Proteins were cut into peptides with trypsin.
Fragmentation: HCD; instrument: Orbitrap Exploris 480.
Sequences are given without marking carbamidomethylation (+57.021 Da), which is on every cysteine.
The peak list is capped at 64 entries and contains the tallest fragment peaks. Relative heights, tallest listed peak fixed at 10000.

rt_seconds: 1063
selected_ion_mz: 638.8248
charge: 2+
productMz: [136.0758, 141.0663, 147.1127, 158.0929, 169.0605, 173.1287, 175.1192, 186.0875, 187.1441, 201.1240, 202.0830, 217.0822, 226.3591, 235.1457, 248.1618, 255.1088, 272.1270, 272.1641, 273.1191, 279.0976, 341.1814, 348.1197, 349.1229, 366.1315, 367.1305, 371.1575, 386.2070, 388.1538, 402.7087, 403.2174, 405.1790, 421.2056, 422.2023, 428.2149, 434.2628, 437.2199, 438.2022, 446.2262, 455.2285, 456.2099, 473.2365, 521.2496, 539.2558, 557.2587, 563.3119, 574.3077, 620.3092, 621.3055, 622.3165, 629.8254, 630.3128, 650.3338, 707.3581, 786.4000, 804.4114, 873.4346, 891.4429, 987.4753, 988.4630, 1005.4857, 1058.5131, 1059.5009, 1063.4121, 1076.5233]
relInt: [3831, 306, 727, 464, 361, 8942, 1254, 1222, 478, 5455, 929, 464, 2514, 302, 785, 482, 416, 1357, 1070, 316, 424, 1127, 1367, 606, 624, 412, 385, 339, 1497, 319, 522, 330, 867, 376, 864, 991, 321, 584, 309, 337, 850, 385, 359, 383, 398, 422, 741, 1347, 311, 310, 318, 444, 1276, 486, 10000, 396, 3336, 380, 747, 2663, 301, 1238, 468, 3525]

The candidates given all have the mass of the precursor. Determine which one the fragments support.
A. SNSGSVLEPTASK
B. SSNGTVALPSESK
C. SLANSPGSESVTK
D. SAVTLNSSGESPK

C, namely SLANSPGSESVTK.

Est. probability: 0.99
Marked peaks:
- 147.1127: y(1)
- 248.1618: y(2)
- 434.2628: y(4)
- 650.3338: y(6)
- 707.3581: y(7)
- 804.4114: y(8)
- 402.7087: y(8)^2+
- 891.4429: y(9)
- 446.2262: y(9)^2+
- 1005.4857: y(10)
- 1076.5233: y(11)
- 201.1240: b(2)
- 272.1641: b(3)
- 386.2070: b(4)
- 473.2365: b(5)
- 786.4000: y(8)-18
- 873.4346: y(9)-18
- 437.2199: y(9)-18^2+
- 987.4753: y(10)-18
- 988.4630: y(10)-17
- 1058.5131: y(11)-18
- 1059.5009: y(11)-17
- 455.2285: b(5)-18
- 456.2099: b(5)-17
- 173.1287: a(2)
- 629.8254: precursor-18^2+
- 630.3128: precursor-17^2+
- 158.0929: AN-28 internal
- 186.0875: AN internal
- 202.0830: NS internal
- 217.0822: SE internal
- 255.1088: ANS-18 internal
- 273.1191: ANS internal
- 371.1575: PGSE internal
- 557.2587: PGSESV internal